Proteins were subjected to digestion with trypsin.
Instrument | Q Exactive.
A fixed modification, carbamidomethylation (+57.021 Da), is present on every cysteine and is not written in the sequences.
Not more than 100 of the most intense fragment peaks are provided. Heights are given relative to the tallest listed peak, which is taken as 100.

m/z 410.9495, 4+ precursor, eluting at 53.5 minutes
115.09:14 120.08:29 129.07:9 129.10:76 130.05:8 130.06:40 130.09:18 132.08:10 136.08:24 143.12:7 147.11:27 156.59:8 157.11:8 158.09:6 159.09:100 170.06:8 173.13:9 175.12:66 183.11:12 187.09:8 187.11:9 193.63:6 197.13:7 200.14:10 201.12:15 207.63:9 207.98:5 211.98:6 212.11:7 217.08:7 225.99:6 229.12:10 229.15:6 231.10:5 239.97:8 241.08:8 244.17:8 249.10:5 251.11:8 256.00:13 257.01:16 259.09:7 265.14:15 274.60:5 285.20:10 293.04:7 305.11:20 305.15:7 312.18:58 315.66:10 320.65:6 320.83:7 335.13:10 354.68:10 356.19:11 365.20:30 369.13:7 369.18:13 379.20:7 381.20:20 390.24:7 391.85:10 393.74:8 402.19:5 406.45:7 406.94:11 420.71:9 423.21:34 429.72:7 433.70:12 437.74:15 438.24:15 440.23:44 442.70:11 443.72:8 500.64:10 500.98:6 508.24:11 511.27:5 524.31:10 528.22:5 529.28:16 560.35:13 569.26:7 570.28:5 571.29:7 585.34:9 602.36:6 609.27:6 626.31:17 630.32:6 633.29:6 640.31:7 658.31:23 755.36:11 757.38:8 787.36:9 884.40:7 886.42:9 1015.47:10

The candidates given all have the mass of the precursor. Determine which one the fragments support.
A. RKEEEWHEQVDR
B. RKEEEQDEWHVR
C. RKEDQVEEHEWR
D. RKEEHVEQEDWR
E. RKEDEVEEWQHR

E, that is, RKEDEVEEWQHR.

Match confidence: secure
Fragment annotation: [(156.59, "y2^2+"), (157.11, "y1-H2O"), (158.09, "y1-NH3"), (159.09, "imm W"), (175.12, "y1"), (201.12, "internal EV-CO"), (207.63, "b3^2+"), (212.11, "y3-NH3^2+"), (229.12, "internal EV"), (231.10, "internal EE-CO"), (241.08, "internal EE-H2O"), (259.09, "internal EE"), (265.14, "b4^2+"), (285.20, "b2"), (305.15, "y4-NH3^2+"), (312.18, "y2"), (320.65, "b5-H2O^2+"), (369.18, "y5-H2O^2+"), (379.20, "b6^2+"), (406.45, "precursor-H2O^4+"), (423.21, "y3-NH3"), (433.70, "y6-H2O^2+"), (440.23, "y3"), (442.70, "y6^2+"), (443.72, "b7^2+"), (508.24, "b8^2+"), (511.27, "b4-H2O"), (529.28, "b4"), (626.31, "y4"), (630.32, "a5"), (640.31, "b5-H2O"), (658.31, "b5"), (755.36, "y5"), (757.38, "b6"), (884.40, "y6"), (886.42, "b7"), (1015.47, "b8")]